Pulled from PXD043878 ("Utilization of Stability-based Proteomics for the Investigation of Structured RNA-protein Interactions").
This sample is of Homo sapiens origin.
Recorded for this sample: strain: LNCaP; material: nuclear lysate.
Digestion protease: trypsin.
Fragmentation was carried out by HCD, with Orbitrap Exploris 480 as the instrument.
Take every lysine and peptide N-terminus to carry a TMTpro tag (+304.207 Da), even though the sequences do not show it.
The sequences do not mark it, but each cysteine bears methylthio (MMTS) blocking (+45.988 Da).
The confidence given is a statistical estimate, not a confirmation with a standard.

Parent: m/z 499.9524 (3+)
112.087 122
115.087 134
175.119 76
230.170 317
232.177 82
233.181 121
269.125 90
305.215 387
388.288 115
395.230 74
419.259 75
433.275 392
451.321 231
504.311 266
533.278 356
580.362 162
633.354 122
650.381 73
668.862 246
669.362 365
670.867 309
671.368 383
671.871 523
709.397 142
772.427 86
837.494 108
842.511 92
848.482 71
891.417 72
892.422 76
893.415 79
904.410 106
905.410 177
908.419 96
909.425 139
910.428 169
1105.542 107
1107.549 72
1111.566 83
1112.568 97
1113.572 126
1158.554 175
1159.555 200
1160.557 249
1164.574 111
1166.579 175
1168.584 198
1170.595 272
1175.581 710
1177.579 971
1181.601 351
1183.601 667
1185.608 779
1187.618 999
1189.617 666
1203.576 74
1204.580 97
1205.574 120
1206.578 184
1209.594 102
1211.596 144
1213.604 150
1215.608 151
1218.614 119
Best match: QAEREEK
Estimated confidence: 90%
Alternatives: none close
Elemental formula: C51[13C]14H110N14[15N]4O21
Calculated mass: 1496.8444 Da
Error: -6.0 ppm
Explained intensity: 13%
Cleavages seen: 6 of 6
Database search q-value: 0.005
Source protein: Small nuclear ribonucleoprotein-associated proteins B and B' (SNRPB, P14678)
Taxon: Homo sapiens
Neutral mass: 1496.835 Da
Residues the ladder does not order: none
Peaks accounted for:
mz,ion
112.09,immonium R-NH3
305.22,intact tag
395.23,b4++
433.28,b1+
451.32,y1+
504.31,b2+
580.36,y2+
633.35,b3+
772.43,b4-NH3+
848.48,y4-NH3+